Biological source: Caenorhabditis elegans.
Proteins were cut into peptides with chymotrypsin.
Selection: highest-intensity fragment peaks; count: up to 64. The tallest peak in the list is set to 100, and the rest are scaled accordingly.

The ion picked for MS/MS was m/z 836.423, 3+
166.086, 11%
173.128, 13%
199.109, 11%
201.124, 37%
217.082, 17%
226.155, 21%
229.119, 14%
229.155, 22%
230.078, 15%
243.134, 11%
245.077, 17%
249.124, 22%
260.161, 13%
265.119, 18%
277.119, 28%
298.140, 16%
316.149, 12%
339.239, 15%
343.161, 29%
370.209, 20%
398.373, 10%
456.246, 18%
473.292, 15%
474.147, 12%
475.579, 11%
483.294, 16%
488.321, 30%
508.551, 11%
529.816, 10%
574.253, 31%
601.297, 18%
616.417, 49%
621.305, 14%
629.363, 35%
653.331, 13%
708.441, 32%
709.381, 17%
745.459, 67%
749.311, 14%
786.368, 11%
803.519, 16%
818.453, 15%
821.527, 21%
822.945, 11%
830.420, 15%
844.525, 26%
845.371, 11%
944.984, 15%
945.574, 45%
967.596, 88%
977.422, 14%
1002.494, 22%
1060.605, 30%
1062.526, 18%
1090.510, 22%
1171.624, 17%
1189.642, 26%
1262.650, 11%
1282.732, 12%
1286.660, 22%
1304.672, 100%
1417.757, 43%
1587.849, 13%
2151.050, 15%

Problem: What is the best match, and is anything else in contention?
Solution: EVKFDDEGGLIDEDTVEKSRIL
Conf.: 0.99
Lower-ranked matches: none

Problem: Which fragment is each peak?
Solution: 488.321 (y4), 616.417 (y5 +K), 745.459 (y6 +E), 844.525 (y7 +V), 945.574 (y8 +T), 473.292 (y8^2), 1060.605 (y9 +D), 1189.642 (y10 +E), 1304.672 (y11 +D), 1417.757 (y12 +I), 709.381 (y12^2), 1587.849 (y14 +GL), 822.945 (y15^2 +G), 944.984 (y17^2 +DE), 1002.494 (y18^2 +D), 2151.050 (y19 +F), 229.119 (b2 +EV), 977.422 (b9), 1090.510 (b10 +L), 1171.624 (y10-H2O), 1286.660 (y11-H2O), 601.297 (b5-H2O), 845.371 (b7-H2O), 201.124 (a2), 830.420 (precursor-H2O^3), 217.082 (int DT), 245.077 (int DE), 298.140 (int DTV-H2O), 316.149 (int DTV)

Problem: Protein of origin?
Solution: Nucleolar protein 14 (nol-14, Q9N3Q9), residues 314 to 335.